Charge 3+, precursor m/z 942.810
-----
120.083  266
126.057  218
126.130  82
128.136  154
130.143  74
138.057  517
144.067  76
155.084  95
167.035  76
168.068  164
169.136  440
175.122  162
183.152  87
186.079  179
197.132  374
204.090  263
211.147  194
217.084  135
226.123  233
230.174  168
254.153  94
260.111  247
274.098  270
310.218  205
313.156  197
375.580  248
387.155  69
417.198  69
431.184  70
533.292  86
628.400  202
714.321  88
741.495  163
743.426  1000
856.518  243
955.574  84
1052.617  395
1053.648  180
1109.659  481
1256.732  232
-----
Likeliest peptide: TDVDPQSPVMQEEIFGPVLPIVC[+57.0215]VR at M+1 (70%); alternatively TDVDPQ[+0.9840]SPVMQEEIFGPVLPIVC[+57.0215]VR (10%); alternatively TDVDPQSPVMQ[+0.9840]EEIFGPVLPIVC[+57.0215]VR (10%)
Protein match: Aldehyde dehydrogenase, dimeric NADP-preferring (ALDH3A1, P30838)
Matched peaks (top candidate):
743.426: y6
1109.659: y10
1052.617: y9
120.083: imm. F
856.518: y7
1256.732: y11
310.218: internal-PVL
313.156: internal-PQS
175.122: y1
217.084: b2
254.153: internal-GPV
714.321: internal-PVMQEE
533.292: y4
955.574: y8
431.184: b4
387.155: internal-QEE
417.198: y3-NH3

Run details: The sample analysed here came from Homo sapiens. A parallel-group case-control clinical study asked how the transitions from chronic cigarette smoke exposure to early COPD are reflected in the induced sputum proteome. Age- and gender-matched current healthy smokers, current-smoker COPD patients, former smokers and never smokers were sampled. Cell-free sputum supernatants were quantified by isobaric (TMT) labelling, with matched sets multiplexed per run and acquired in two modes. Conditions of this sample: material: induced sputum supernatant. Ion dissociation was performed by HCD.